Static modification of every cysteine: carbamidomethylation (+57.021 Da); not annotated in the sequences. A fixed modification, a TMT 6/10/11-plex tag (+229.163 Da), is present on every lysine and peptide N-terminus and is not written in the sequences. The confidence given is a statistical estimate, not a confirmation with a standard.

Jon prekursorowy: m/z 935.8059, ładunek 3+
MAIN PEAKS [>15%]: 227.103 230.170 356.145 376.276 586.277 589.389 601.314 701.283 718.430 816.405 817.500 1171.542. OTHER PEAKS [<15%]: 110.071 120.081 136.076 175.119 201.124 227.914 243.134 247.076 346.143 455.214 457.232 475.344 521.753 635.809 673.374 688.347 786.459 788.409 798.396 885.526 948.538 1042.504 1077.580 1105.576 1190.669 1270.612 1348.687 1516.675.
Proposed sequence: QQDSQPEEVMDVLEMVENVK, 99%
Monoisotopic mass: 2804.3978 Da | Precursor error: -0.7 ppm | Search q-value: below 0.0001 | From protein: Pinin (PNN, Q9H307) | Location: 378-397 | Taxon: Homo sapiens | Observed mass: 2804.396 Da | Order not fixed by the main ion series: Q1-D3, P6-E7, M10-D11
Annotation: 227.103 int(PE), 230.170 cleaved tag, 243.134 int(LE), 247.076 int(MD), 346.143 int(VMD), 356.145 int(PEE), 376.276 y1, 455.214 int(PEEV), 457.232 int(DVLE), 475.344 y2, 589.389 y3, 601.314 b3, 688.347 b4, 701.283 int(PEEVMD), 718.430 y4, 788.409 a5, 798.396 b5-H2O, 816.405 b5, 817.500 y5, 948.538 y6, 1042.504 b7, 1077.580 y7, 1171.542 b8, 1190.669 y8, 1270.612 b9, 1516.675 b11

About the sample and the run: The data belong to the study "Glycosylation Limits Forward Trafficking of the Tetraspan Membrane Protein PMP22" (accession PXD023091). Sample from Homo sapiens. Experimental condition: strain: HEK293; material: cell lysate; treatment: anti-myc co-immunoprecipitation (PMP22 bait); extract: anti-myc immunoprecipitate; method: TMT 6-plex, MudPIT LC-MS/MS. Peptides were generated by digestion with trypsin. MS2 fragmentation method: HCD.